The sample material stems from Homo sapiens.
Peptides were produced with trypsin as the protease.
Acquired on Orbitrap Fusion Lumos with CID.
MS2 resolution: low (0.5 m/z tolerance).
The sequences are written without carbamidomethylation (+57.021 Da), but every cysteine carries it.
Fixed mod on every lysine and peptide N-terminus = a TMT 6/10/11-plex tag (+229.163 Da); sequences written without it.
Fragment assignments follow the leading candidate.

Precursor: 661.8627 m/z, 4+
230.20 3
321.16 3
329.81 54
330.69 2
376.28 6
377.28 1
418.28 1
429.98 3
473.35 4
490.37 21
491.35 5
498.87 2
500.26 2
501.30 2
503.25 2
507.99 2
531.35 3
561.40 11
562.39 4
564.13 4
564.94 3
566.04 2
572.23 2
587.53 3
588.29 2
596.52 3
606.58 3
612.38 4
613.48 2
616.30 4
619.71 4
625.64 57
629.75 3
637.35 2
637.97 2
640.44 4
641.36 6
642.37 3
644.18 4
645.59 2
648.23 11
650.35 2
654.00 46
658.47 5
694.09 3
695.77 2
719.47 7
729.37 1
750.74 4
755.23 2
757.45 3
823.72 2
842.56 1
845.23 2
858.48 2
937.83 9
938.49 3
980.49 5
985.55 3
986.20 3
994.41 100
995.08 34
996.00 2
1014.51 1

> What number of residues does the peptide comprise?
Number of residues: 21.

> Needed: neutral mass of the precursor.
From (m/z − 1.00728) × 4 we get 2643.422 Da.

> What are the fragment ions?
| m/z | ion |
|---|---|
| 376.28 | y1 +K |
| 490.37 | y2 +N |
| 561.40 | y3 +A |
| 658.47 | y4 +P |
| 329.81 | y4^2+ |
| 637.35 | y10^2+ |
| 694.09 | y11^2+ +I |
| 612.38 | b4 |
| 858.48 | b6 +MD |
| 937.83 | b16^2+ |
| 625.64 | b16^3+ |
| 994.41 | b17^2+ +I |
| 640.44 | y4-H2O |
| 377.28 | y1 M+1 |
| 491.35 | y2 M+1 |
| 562.39 | y3 M+1 |

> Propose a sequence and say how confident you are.
GLPDMDSSILIHHNGGIPANK
Confidence: 99%
Alternative assignments: none in contention